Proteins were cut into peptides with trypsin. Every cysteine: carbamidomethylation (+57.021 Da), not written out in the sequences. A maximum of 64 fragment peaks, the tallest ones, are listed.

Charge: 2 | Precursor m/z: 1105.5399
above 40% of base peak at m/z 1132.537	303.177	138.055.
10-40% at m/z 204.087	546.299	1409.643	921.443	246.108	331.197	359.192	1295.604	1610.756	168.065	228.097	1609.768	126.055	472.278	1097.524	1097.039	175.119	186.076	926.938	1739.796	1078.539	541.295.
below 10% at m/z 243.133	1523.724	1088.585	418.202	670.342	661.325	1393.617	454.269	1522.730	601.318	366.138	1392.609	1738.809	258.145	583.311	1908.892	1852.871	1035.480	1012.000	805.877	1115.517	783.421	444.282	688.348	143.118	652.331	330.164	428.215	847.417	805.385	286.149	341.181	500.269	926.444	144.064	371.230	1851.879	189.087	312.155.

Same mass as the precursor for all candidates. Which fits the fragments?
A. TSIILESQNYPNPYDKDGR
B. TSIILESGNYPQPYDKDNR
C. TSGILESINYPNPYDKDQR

C

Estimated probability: 0.99
What each peak is: y1 175.119; y2 303.177; y3 418.202; y4 546.299; y5 661.325; y7 921.443; y8 1035.480; y9 1132.537; y10 1295.604; y11 1409.643; y12 1522.730; y13 1609.768; y13²⁺ 805.385; y14 1738.809; y15 1851.879; y15²⁺ 926.444; b2 189.087; b3 246.108; b4 359.192; b5 472.278; b6 601.318; b7 688.348; b10 1078.539; y2-NH3 286.149; y9-NH3 1115.517; y11-NH3 1392.609; b3-H2O 228.097; b4-H2O 341.181; b5-H2O 454.269; b6-H2O 583.311; b7-H2O 670.342; b8-H2O 783.421; a4 331.197; a5 444.282; LE internal 243.133; SGI internal 258.145; LES-H2O internal 312.155; LES internal 330.164; SGIL internal 371.230; y15²⁺ isotope 926.938; y11-NH3 isotope 1393.617; y12 isotope 1523.724; y15 isotope 1852.871